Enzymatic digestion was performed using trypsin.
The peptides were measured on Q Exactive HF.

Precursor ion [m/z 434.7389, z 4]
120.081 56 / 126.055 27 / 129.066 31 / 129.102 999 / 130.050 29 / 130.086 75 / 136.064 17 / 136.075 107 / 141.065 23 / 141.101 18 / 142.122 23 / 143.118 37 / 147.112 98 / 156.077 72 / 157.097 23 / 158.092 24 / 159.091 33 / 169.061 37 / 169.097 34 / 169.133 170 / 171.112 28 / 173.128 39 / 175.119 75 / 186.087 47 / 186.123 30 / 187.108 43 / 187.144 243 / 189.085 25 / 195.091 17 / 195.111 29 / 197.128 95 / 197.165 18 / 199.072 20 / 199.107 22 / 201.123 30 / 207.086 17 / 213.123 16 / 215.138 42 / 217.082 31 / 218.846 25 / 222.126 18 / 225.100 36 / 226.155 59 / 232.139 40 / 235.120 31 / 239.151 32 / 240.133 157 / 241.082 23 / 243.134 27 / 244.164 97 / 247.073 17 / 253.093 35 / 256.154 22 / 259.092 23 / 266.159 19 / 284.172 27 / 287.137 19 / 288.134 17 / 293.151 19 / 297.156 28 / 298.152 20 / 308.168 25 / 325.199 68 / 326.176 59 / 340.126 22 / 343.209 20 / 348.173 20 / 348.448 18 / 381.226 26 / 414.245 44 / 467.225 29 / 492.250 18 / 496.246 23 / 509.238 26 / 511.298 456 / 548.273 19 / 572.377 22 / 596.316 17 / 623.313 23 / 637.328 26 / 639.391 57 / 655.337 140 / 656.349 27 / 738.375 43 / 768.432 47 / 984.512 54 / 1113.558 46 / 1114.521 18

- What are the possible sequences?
  LGQKPVESEEKPARPA
Conf.: firm
Runners-up: none in contention

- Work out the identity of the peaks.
  511.30  y5
655.34  y12^2+
325.20  y3-18
639.39  y6
984.51  y9
768.43  y7
1113.56  y10
414.25  y4
187.11  y2
143.12  a2
169.10  y2-18
171.11  b2
256.15  y5^2+
343.21  y3
548.27  y10-18^2+

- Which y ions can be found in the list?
  y2, y3, y4, y5, y6, y7, y9, y10 and y12.

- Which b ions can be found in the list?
  b2.